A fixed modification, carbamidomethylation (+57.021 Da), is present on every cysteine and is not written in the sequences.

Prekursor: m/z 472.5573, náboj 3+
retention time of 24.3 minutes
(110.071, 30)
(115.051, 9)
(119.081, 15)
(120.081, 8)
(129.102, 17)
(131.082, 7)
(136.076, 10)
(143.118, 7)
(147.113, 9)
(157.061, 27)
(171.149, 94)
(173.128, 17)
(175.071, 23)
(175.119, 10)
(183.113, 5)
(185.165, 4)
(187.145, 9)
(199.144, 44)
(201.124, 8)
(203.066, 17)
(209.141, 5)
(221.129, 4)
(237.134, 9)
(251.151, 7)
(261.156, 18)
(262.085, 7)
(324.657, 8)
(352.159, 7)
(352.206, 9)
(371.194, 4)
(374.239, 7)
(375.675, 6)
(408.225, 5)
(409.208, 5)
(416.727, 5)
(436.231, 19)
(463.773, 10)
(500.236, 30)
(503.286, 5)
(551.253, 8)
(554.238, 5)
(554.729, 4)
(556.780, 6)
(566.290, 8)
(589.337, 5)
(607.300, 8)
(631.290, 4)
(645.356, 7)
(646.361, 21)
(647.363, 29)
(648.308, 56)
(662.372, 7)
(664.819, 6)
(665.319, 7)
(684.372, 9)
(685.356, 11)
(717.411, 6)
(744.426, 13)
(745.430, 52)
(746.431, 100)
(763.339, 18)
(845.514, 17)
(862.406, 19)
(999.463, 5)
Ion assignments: y1 175.119, y3 436.231, y4 551.253, y5 648.308, y5++ 324.657, y6 763.339, y7 862.406, y8 999.463, y8++ 500.236, y9++ 556.780, y10++ 607.300, y11++ 664.819, b2 203.066, y5-NH3 631.290, b7-H2O++ 375.675, a2 175.071, int HVD 352.159, imm. H 110.071, imm. F 120.081, y11++ 13C 665.319
First choice: SDTLHVDPDNFR (99%)
Modified residues: none | Formula: C60H90N18O22 | Mass error: +1.7 ppm | Matched intensity: 30% | Bond coverage: 10 of 11 | Specificity: one end was not made by the enzyme | Residues whose order the peaks leave open: N10-F11

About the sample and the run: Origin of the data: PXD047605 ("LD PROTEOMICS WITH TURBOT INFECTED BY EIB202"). Organism(s): Scophthalmus maximus. Sample conditions: material: liver lipid droplets; time: 48 hours post-injection; treatment: PBS injection (control). Protein digestion was performed with trypsin. Instrument: Q Exactive HF (fragmentation by HCD).